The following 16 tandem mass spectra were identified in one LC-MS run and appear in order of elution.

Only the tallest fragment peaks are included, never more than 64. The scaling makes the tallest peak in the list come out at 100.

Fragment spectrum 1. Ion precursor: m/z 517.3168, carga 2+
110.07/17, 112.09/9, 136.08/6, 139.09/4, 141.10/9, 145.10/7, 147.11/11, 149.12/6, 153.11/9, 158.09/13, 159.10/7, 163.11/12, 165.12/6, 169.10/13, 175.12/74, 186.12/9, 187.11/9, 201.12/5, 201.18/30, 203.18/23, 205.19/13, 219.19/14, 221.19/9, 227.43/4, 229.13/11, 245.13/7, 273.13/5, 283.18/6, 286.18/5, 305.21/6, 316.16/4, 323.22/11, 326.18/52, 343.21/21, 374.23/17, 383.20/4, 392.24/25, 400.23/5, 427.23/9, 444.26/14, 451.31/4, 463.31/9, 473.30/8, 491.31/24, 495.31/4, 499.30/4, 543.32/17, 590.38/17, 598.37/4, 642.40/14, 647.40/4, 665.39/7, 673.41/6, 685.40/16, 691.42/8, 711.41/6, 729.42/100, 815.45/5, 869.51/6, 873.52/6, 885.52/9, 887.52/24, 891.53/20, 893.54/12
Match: [iTRAQ8plex]-SVVTPAR
Certainty: firm, 98%
Calculated monoisotopic mass: 1032.6234 Da | Mass error: -4.3 ppm | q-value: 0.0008 | Order taken from the database: P5-A6
Explained peaks: 175.12 y1 | 326.18 y3-NH3 | 392.24 b1 | 491.31 b2 | 343.21 y3 | 543.32 y5 | 590.38 b3 | 642.40 y6 | 444.26 y4 | 158.09 y1-NH3 | 229.13 y2-NH3 | 112.09 Imm-R-NH3 | 427.23 y4-NH3 | 463.31 a2 | 473.30 b2-H2O | 691.42 b4 | 673.41 b4-H2O

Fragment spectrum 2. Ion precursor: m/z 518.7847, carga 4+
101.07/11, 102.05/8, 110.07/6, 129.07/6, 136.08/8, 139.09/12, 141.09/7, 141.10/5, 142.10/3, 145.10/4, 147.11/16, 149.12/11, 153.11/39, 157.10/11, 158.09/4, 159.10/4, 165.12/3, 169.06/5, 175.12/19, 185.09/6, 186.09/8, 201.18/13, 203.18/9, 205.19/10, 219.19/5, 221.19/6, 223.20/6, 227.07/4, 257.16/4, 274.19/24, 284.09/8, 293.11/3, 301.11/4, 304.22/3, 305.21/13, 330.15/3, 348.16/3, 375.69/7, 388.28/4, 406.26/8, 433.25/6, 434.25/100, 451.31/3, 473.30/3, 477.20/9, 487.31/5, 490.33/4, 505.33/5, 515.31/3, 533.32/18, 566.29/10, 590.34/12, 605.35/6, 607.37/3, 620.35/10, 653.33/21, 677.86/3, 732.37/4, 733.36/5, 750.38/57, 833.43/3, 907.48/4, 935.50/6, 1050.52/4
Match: [iTRAQ8plex]-EVGQDGK[iTRAQ8plex]PSYEVR
Certainty: firm, 99%
Calculated monoisotopic mass: 2071.1159 Da | Mass error: -3.0 ppm | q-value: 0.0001 | From protein: Dipeptidyl peptidase 3 (DPP3, A0A452DQI5) | Order taken from the database: G6-K7, Y10-E11
Explained peaks: 434.25 b1 | 750.38 y6 | 274.19 y2 | 653.33 y5 | 175.12 y1 | 533.32 b2 | 590.34 b3 | 157.10 int. VG | 101.07 Imm-Q | 566.29 y4 | 620.35 y8^2 | 477.20 int. PSYE | 406.26 a1 | 102.05 Imm-E | 186.09 int. GQ | 136.08 Imm-Y | 375.69 y6^2 | 185.09 int. PS | 605.35 int. DGK[iTRAQ8plex] | 505.33 a2 | 301.11 int. GQD | 732.37 y6-H2O | 257.16 y2-NH3 | 158.09 y1-NH3 | 490.33 int. GK[iTRAQ8plex] | 677.86 y9^2 | 330.15 int. PSY-H2O | 293.11 int. YE | 348.16 int. PSY | 833.43 b5

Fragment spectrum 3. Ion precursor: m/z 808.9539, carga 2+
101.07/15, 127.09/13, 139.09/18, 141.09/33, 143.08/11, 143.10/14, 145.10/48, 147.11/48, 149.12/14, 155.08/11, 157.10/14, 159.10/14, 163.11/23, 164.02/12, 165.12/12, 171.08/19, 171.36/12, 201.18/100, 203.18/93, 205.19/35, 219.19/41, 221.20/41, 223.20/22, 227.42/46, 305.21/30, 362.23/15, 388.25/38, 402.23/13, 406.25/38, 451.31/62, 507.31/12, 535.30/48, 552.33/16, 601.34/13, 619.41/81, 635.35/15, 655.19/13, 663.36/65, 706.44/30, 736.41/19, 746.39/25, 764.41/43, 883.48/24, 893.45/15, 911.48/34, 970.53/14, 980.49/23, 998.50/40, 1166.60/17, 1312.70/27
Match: [iTRAQ8plex]-TEQTFSPAK[iTRAQ8plex]
Certainty: firm, 99%
Calculated monoisotopic mass: 1615.9031 Da | Mass error: -6.1 ppm | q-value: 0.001 | From protein: Alpha-adducin (ADD1, A0A452FVE7) | Order taken from the database: P7-A8
Explained peaks: 619.41 y3 | 663.36 b3 | 451.31 y1 | 535.30 b2 | 764.41 b4 | 998.50 b6 | 406.25 b1 | 911.48 b5 | 706.44 y4 | 305.21 cleaved tag | 746.39 b4-H2O | 883.48 a5 | 980.49 b6-H2O | 736.41 a4 | 1166.60 b8 | 893.45 b5-H2O | 101.07 Imm-Q | 635.35 a3 | 507.31 a2

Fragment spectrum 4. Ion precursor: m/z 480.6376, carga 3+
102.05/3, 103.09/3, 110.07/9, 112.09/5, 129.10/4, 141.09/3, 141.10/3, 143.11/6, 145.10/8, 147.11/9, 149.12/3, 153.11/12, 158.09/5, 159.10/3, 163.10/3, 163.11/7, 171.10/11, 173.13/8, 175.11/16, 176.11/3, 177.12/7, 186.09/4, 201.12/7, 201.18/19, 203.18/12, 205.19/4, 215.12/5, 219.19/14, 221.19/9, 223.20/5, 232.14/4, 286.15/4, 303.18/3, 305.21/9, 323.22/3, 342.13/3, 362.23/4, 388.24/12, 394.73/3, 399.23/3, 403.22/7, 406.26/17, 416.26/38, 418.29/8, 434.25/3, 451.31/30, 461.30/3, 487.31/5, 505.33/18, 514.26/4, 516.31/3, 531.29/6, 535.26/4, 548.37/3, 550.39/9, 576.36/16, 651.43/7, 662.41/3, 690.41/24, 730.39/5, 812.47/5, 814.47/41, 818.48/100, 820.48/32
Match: [iTRAQ8plex]-TVANVTVK[iTRAQ8plex]
Certainty: firm, 99%
Calculated monoisotopic mass: 1438.8969 Da | Mass error: -4.1 ppm | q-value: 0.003 | Order taken from the database: none
Explained peaks: 451.31 y1 | 690.41 b4 | 505.33 b2 | 406.26 b1 | 576.36 b3 | 305.21 cleaved tag | 550.39 y2 | 651.43 y3 | 487.31 b2-H2O | 548.37 a3 | 662.41 a4

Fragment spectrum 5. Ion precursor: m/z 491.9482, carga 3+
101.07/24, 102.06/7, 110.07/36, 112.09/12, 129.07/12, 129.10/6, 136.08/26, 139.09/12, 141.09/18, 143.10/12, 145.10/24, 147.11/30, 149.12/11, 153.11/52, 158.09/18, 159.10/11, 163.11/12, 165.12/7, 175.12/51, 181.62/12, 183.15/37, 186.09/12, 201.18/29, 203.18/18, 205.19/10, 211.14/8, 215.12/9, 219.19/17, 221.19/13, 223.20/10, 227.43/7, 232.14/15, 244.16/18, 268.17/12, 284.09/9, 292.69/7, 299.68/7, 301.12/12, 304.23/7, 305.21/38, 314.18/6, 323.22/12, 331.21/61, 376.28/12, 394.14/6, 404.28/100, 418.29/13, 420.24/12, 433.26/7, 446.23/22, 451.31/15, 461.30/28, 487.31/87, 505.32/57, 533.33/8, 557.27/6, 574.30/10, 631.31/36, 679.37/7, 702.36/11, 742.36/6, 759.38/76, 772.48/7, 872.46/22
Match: [iTRAQ8plex]-VTPLGAGQDVGR
Certainty: firm, 99%
Calculated monoisotopic mass: 1472.8254 Da | Mass error: -1.8 ppm | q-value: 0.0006 | Order taken from the database: none
Explained peaks: 404.28 b1 | 487.31 b2-H2O | 759.38 y8 | 331.21 y3 | 505.32 b2 | 175.12 y1 | 183.15 int. PL-CO | 631.31 y6 | 101.07 Imm-Q | 446.23 y4 | 872.46 y9 | 158.09 y1-NH3 | 232.14 y2 | 112.09 Imm-R-NH3 | 186.09 int. GQ | 129.07 int. GA | 376.28 a1 | 301.12 int. GQD | 268.17 int. PLG | 702.36 y7 | 574.30 y5 | 215.12 y2-NH3 | 211.14 int. PL | 772.48 b5 | 557.27 y5-NH3 | 742.36 y8-NH3 | 314.18 y3-NH3

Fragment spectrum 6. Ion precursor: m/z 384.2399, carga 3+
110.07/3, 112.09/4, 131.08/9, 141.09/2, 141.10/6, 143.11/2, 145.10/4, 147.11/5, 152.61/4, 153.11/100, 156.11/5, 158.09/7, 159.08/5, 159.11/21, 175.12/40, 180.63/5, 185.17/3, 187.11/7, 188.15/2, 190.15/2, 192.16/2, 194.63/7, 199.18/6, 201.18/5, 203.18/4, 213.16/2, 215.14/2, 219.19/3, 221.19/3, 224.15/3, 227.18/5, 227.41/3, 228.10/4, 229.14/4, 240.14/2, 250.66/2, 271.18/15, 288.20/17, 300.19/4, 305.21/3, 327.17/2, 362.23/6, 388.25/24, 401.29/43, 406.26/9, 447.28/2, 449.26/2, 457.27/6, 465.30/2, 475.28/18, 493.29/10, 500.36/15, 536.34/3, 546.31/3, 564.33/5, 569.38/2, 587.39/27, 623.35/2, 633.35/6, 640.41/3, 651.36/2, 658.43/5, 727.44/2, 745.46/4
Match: [iTRAQ8plex]-TSASVILR
Certainty: firm, 99%
Calculated monoisotopic mass: 1149.7024 Da | Mass error: -4.0 ppm | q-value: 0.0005 | From protein: T-complex protein 1 subunit alpha (TCP1, A0A452EVX4) | Order taken from the database: none
Explained peaks: 401.29 y3 | 175.12 y1 | 587.39 y5 | 159.11 int. SV-CO | 475.28 b2-H2O | 288.20 y2 | 271.18 y2-NH3 | 500.36 y4 | 493.29 b2 | 131.08 int. SA-CO | 406.26 b1 | 158.09 y1-NH3 | 187.11 int. SV | 633.35 b4-H2O | 199.18 int. IL-CO | 159.08 int. SA | 564.33 b3 | 227.18 int. IL | 658.43 y6 | 745.46 y7 | 300.19 int. SVI | 112.09 Imm-R-NH3 | 546.31 b3-H2O | 185.17 int. VI-CO | 640.41 y6-H2O | 536.34 a3 | 465.30 a2 | 569.38 y5-H2O | 727.44 y7-H2O | 651.36 b4 | 213.16 int. VI

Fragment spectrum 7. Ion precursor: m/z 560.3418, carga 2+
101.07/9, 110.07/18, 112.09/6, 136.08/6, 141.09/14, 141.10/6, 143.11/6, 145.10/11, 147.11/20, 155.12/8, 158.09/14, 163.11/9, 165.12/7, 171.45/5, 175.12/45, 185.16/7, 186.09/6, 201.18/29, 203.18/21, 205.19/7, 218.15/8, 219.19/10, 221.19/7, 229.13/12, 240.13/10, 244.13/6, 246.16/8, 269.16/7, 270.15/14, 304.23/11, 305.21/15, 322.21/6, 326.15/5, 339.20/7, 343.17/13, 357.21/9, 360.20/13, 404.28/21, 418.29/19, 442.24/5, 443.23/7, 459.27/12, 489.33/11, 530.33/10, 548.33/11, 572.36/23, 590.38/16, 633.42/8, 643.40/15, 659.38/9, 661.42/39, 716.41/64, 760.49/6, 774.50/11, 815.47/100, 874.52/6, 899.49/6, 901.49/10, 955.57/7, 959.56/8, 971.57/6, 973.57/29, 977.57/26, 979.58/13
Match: [iTRAQ8plex]-VGSLVNAR
Certainty: firm, 99%
Calculated monoisotopic mass: 1118.6715 Da | Mass error: -2.2 ppm | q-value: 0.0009 | Order taken from the database: none
Explained peaks: 716.41 y7 | 175.12 y1 | 661.42 b4 | 572.36 y5 | 404.28 b1 | 305.21 cleaved tag | 643.40 b4-H2O | 158.09 y1-NH3 | 343.17 y3-NH3 | 360.20 y3 | 459.27 y4 | 229.13 y2-NH3 | 548.33 b3 | 530.33 b3-H2O | 357.21 int. GSLV | 659.38 y6 | 633.42 a4 | 246.16 y2 | 874.52 b6 | 112.09 Imm-R-NH3 | 760.49 b5 | 442.24 y4-NH3

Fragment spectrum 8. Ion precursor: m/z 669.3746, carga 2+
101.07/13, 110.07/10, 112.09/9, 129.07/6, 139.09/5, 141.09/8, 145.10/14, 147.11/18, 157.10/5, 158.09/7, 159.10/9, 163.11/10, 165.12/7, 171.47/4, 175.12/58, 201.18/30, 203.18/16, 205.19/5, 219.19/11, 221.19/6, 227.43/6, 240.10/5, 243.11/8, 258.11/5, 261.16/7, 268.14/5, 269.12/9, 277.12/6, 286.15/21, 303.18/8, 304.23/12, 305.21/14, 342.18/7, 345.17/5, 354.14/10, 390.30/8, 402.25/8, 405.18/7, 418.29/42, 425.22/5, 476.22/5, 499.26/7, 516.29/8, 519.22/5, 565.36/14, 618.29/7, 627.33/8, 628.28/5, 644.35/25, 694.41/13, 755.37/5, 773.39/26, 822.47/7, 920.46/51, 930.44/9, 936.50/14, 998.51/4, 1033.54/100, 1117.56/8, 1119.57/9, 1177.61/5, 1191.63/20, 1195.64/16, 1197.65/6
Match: [iTRAQ8plex]-LFEQNVQR
Certainty: firm, 99%
Calculated monoisotopic mass: 1336.7406 Da | Mass error: -4.4 ppm | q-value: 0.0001 | Order taken from the database: none
Explained peaks: 175.12 y1 | 920.46 y7 | 418.29 b1 | 773.39 y6 | 644.35 y5 | 286.15 y2-NH3 | 565.36 b2 | 936.50 b5 | 694.41 b3 | 101.07 Imm-Q | 112.09 Imm-R-NH3 | 402.25 y3 | 390.30 a1 | 303.18 y2 | 516.29 y4 | 627.33 y5-NH3 | 499.26 y4-NH3 | 342.18 int. QNV | 822.47 b4 | 405.18 int. FEQ | 158.09 y1-NH3 | 519.22 int. FEQN | 755.37 y6-H2O

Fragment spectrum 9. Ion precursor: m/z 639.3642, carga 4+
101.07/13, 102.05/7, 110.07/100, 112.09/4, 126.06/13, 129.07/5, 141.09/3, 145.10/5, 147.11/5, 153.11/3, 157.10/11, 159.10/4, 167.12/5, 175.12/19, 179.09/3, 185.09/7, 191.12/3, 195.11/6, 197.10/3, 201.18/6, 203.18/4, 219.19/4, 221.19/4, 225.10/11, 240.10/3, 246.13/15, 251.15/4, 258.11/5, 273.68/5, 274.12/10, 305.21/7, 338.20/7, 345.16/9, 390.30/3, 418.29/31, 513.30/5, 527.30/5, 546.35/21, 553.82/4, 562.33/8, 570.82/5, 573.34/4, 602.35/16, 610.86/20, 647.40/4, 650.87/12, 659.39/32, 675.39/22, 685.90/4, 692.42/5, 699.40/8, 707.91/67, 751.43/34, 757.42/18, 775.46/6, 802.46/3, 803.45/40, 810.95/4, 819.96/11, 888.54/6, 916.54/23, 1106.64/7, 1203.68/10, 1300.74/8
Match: [iTRAQ8plex]-LQEQLHSPPPPIRPSPVTTR
Certainty: firm, 99%
Calculated monoisotopic mass: 2553.4334 Da | Mass error: -2.2 ppm | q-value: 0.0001 | Order taken from the database: P11-R13, P14-S15, P16-T19
Explained peaks: 110.07 Imm-H | 707.91 y13^2 | 803.45 b4 | 751.43 y14^2 | 659.39 y12^2 | 418.29 b1 | 916.54 b5 | 675.39 b3 | 546.35 b2 | 610.86 y11^2 | 175.12 y1 | 757.42 y7 | 602.35 y11-NH3^2 | 101.07 Imm-Q | 650.87 y12-NH3^2 | 157.10 int. SP-CO | 225.10 int. HS | 819.96 y15^2 | 1203.68 y11-NH3 | 699.40 y13-NH3^2 | 562.33 y10^2 | 1300.74 y12-NH3 | 185.09 int. SP | 1106.64 y10-NH3 | 102.05 Imm-E | 195.11 int. PP | 775.46 a4 | 258.11 int. QE | 570.82 b7^2 | 527.30 b6^2 | 167.12 int. PP-CO | 810.95 y15-H2O^2 | 553.82 y10-NH3^2 | 251.15 int. LH | 647.40 a3 | 112.09 Imm-R-NH3 | 573.34 y5 | 197.10 int. HS-CO | 240.10 int. QE-H2O | 390.30 a1

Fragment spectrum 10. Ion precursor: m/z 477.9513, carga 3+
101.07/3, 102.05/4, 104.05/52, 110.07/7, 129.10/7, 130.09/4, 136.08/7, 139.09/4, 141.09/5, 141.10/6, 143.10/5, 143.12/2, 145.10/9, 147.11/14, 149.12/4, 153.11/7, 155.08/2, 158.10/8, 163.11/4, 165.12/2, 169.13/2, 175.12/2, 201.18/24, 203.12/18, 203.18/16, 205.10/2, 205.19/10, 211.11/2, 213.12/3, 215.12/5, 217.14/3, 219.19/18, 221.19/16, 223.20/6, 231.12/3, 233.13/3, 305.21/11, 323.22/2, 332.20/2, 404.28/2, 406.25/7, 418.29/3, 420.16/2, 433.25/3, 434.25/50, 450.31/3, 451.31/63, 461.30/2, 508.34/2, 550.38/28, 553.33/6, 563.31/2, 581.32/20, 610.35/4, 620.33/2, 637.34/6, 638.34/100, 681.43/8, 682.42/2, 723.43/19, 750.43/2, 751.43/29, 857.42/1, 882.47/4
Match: [iTRAQ8plex]-EFGIMVK[iTRAQ8plex]
Certainty: firm, 99%
Calculated monoisotopic mass: 1430.8417 Da | Mass error: -6.7 ppm | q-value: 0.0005 | Order taken from the database: none
Explained peaks: 638.34 b3 | 451.31 y1 | 104.05 Imm-M | 434.25 b1 | 751.43 b4 | 550.38 y2 | 581.32 b2 | 723.43 a4 | 305.21 cleaved tag | 681.43 y3 | 406.25 a1 | 553.33 a2 | 610.35 a3 | 882.47 b5 | 102.05 Imm-E | 620.33 b3-H2O | 205.10 int. FG | 563.31 b2-H2O

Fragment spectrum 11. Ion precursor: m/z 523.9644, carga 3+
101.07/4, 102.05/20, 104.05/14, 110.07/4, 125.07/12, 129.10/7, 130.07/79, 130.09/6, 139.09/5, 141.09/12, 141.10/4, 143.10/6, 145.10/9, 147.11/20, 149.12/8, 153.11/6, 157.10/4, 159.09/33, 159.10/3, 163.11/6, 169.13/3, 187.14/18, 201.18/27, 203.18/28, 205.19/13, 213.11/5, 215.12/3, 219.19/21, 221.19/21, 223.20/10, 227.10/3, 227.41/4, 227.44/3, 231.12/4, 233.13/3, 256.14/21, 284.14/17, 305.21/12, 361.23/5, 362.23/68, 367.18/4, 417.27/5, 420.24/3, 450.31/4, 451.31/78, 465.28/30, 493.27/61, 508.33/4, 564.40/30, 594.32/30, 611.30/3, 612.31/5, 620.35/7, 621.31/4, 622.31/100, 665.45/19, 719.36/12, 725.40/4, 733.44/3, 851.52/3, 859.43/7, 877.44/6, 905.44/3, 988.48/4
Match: [iTRAQ8plex]-GMEPWTLK[iTRAQ8plex]
Certainty: firm, 99%
Calculated monoisotopic mass: 1568.8846 Da | Mass error: -8.4 ppm | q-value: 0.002 | From protein: Electron transfer flavoprotein-ubiquinone oxidoreductase (ETFDH, A0A452FRH5) | Order taken from the database: none
Explained peaks: 622.31 b3 | 451.31 y1 | 362.23 b1 | 493.27 b2 | 159.09 Imm-W | 594.32 a3 | 465.28 a2 | 564.40 y2 | 102.05 Imm-E | 665.45 y3 | 284.14 int. PW | 104.05 Imm-M | 719.36 b4 | 305.21 cleaved tag | 877.44 a5 | 988.48 b6-H2O | 905.44 b5 | 851.52 y4 | 227.10 int. EP

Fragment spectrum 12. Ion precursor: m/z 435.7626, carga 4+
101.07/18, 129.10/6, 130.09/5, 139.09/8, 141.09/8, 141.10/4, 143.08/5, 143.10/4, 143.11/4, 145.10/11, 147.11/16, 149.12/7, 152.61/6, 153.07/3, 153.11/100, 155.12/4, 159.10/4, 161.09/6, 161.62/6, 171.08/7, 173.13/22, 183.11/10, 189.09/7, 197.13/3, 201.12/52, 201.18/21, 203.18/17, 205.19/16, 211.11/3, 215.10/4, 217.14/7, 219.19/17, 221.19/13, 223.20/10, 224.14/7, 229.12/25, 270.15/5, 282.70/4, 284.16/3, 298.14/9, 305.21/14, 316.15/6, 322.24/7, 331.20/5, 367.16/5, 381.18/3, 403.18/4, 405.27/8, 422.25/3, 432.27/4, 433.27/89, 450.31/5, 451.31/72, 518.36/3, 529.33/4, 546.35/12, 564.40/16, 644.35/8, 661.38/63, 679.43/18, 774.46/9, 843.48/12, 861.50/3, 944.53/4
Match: [iTRAQ8plex]-QIDLSTVDLK[iTRAQ8plex]
Certainty: firm, 99%
Calculated monoisotopic mass: 1739.0290 Da | Mass error: -4.4 ppm | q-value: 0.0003 | Order taken from the database: T6-V7
Explained peaks: 433.27 b1 | 451.31 y1 | 661.38 b3 | 101.07 Imm-Q | 679.43 y3 | 564.40 y2 | 546.35 b2 | 843.48 b5-H2O | 298.14 int. DLS-H2O | 774.46 b4 | 644.35 b3-NH3 | 405.27 a1 | 316.15 int. DLS | 944.53 b6-H2O | 282.70 y2^2 | 529.33 b2-NH3 | 518.36 a2 | 861.50 b5

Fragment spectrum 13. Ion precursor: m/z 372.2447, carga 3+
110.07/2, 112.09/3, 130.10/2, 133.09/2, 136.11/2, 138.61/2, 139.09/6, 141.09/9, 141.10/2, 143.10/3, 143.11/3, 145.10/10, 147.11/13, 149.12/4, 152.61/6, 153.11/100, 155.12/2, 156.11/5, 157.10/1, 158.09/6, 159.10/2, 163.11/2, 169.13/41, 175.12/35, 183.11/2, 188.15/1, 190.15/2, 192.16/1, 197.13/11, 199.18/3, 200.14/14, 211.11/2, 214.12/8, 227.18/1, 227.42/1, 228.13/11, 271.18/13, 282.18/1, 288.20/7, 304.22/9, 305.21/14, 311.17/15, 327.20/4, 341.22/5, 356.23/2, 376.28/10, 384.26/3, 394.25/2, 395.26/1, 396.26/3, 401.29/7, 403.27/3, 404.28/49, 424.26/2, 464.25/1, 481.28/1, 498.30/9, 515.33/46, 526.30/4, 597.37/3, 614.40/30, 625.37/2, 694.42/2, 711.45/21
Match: [iTRAQ8plex]-VPVNLLR
Certainty: firm, 99%
Calculated monoisotopic mass: 1113.7177 Da | Mass error: -4.8 ppm | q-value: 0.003 | Order taken from the database: none
Explained peaks: 404.28 b1 | 515.33 y4 | 169.13 int. PV-CO | 175.12 y1 | 614.40 y5 | 711.45 y6 | 311.17 int. PVN | 200.14 int. NL-CO | 271.18 y2-NH3 | 197.13 int. PV | 228.13 int. NL | 498.30 y4-NH3 | 214.12 int. VN | 401.29 y3 | 288.20 y2 | 158.09 y1-NH3 | 341.22 int. NLL | 327.20 int. VNL | 384.26 y3-NH3 | 112.09 Imm-R-NH3 | 199.18 int. LL-CO | 597.37 y5-NH3 | 424.26 int. PVNL | 694.42 y6-NH3 | 356.23 y6^2 | 227.18 int. LL

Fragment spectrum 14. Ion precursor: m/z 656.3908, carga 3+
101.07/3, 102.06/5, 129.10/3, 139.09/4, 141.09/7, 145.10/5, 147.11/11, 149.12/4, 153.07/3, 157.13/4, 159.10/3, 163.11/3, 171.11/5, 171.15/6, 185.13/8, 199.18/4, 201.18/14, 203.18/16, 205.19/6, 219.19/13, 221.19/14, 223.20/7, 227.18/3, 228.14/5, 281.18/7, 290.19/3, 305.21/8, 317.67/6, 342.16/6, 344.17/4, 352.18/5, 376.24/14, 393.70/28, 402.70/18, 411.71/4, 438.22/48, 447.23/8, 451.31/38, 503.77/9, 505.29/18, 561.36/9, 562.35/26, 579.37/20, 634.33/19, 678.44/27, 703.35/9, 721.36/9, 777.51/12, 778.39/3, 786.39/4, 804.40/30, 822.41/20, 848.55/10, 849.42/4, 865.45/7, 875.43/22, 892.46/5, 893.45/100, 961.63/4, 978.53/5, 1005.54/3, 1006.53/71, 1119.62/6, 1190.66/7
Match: [iTRAQ8plex]-AEESTAIIAVVQK[iTRAQ8plex]
Certainty: firm, 99%
Calculated monoisotopic mass: 1966.1560 Da | Mass error: -2.8 ppm | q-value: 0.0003 | Order taken from the database: none
Explained peaks: 893.45 b6 | 1006.53 b7 | 451.31 y1 | 804.40 b5-H2O | 678.44 y3 | 562.35 y2-NH3 | 875.43 b6-H2O | 822.41 b5 | 579.37 y2 | 634.33 b3 | 505.29 b2 | 376.24 b1 | 777.51 y4 | 848.55 y5 | 703.35 b4-H2O | 721.36 b4 | 185.13 int. AI | 865.45 a6 | 1190.66 b9 | 1119.62 b8 | 102.06 Imm-E | 171.11 int. AV | 978.53 a7 | 228.14 int. VQ | 157.13 int. AI-CO | 199.18 int. II-CO | 961.63 y6 | 101.07 Imm-Q | 227.18 int. II | 290.19 y2^2

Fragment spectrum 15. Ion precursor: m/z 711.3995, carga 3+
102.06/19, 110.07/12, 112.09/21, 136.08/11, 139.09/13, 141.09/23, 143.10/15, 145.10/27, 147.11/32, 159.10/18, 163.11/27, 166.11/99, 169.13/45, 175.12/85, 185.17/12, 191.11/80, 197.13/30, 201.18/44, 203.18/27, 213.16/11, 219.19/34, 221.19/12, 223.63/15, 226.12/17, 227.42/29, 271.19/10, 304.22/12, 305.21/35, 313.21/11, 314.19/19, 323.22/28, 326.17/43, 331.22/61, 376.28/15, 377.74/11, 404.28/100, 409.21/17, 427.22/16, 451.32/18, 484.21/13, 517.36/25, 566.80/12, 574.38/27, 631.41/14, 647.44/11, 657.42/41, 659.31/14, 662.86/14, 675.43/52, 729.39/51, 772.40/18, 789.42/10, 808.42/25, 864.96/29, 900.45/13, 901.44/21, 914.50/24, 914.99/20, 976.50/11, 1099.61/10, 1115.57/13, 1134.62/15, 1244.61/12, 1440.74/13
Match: [iTRAQ8plex]-VLGTPVETIELTEDRR
Certainty: firm, 99%
Calculated monoisotopic mass: 2131.1792 Da | Mass error: -1.2 ppm | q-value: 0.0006 | Order taken from the database: P5-E7, T8-E10, L11-E13
Explained peaks: 404.28 b1 | 166.11 y2^2 | 175.12 y1 | 331.22 y2 | 675.43 b4 | 729.39 y12^2 | 169.13 int. PV-CO | 326.17 int. PVE | 657.42 b4-H2O | 197.13 int. PV | 864.96 y15^2 | 574.38 b3 | 517.36 b2 | 808.42 y14^2 | 901.44 y7-NH3 | 112.09 Imm-R-NH3 | 102.06 Imm-E | 314.19 y2-NH3 | 772.40 y6-NH3 | 427.22 int. TPVE | 223.63 y3^2 | 376.28 a1 | 659.31 y5-NH3 | 1440.74 y12-NH3 | 1115.57 y9-NH3 | 900.45 y7-H2O | 1244.61 y10-NH3 | 566.80 y9^2 | 313.21 y2-H2O | 647.44 a4 | 789.42 y6

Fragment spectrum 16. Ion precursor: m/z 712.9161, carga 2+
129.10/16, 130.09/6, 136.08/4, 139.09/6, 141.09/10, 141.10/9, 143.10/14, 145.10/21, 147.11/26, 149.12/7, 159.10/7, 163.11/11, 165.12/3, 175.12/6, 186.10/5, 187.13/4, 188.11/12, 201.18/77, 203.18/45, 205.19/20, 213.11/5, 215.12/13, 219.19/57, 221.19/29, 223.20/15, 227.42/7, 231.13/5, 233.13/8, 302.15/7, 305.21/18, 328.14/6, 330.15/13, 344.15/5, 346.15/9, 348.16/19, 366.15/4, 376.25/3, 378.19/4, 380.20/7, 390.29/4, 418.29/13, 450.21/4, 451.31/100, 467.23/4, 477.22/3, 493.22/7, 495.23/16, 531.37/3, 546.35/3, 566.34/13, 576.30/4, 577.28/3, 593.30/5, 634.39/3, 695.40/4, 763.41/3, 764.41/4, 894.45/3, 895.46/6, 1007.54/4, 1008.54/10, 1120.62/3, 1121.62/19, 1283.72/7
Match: [iTRAQ8plex]-LLMGLPTYGR
Certainty: good, 90%
Calculated monoisotopic mass: 1423.8164 Da | Mass error: +0.9 ppm | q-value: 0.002 | From protein: Oviduct-specific glycoprotein (OVN, A4Z8Y2) | Order taken from the database: G4-L5, P6-G9
Explained peaks: 418.29 b1 | 175.12 y1 | 593.30 y5 | 136.08 Imm-Y | 390.29 a1 | 1007.54 y9 | 894.45 y8 | 763.41 y7 | 531.37 b2

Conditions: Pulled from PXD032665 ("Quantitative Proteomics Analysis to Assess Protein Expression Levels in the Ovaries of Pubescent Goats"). The sample under study is from Capra hircus. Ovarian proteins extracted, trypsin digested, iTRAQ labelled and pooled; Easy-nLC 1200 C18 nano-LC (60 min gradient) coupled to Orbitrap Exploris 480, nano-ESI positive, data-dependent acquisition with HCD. Recorded for this sample: strain: Anhui white goat; material: ovary; itraq mix: prepubertal and pubertal ovaries. The proteins had been digested by trypsin.